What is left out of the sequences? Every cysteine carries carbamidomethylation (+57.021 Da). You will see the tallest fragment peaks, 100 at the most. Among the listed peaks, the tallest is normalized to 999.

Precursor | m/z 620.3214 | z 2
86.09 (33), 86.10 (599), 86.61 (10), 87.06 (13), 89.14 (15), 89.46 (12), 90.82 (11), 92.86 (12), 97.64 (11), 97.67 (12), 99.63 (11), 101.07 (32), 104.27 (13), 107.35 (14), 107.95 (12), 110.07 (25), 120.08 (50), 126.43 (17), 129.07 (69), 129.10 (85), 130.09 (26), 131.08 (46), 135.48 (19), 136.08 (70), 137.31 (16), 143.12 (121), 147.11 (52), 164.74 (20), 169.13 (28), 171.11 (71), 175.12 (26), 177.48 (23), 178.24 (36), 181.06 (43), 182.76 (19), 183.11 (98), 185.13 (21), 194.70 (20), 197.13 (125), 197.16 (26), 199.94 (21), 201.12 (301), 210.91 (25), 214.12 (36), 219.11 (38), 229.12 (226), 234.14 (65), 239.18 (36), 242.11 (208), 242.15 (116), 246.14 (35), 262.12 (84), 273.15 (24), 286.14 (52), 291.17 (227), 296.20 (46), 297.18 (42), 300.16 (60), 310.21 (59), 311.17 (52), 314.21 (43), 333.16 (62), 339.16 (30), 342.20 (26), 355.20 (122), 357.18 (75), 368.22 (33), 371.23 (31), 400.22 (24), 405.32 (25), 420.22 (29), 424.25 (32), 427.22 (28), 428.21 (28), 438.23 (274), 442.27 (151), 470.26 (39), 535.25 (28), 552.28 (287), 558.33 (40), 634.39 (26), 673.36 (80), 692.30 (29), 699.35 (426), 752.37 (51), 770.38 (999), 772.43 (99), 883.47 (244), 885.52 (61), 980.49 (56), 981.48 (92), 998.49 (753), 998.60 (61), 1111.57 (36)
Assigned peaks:
147.11,y1
234.14,y2
291.17,y3
438.23,y4
552.28,y5
699.35,y6
770.38,y7
883.47,y8
998.49,y9
1111.57,y10
129.07,b2
242.15,b3
357.18,b4
470.26,b5
129.10,y1-H2O
130.09,y1-NH3
273.15,y3-H2O
420.22,y4-H2O
535.25,y5-NH3
752.37,y7-H2O
980.49,y9-H2O
981.48,y9-NH3
339.16,b4-H2O
101.07,a2
442.27,a5
143.12,int GL-CO
171.11,int GL
185.13,int LA
201.12,int LD-CO
219.11,int AF
229.12,int LD
262.12,int FN
286.14,int GLD
300.16,int DLA
333.16,int AFN
342.20,int LDL
86.10,immonium L/I
87.06,immonium N
120.08,immonium F
What it could be:
#1 AGLDLAFNFGSK (99%)
Chemical formula: C57H86N14O17
Mass error: -1.0 ppm
Backbone bonds with an ion: 10 of 11
Neutral mass: 1238.628 Da

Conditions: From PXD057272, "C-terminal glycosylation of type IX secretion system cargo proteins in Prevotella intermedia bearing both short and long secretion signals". The biological material was derived from Prevotella intermedia ATCC 25611 = DSM 20706. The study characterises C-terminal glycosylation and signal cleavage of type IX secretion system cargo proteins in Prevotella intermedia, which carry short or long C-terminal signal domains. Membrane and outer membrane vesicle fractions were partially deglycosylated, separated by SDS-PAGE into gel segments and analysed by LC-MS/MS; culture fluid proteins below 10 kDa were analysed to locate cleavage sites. Protease: trypsin. Spectra from Orbitrap Fusion Lumos.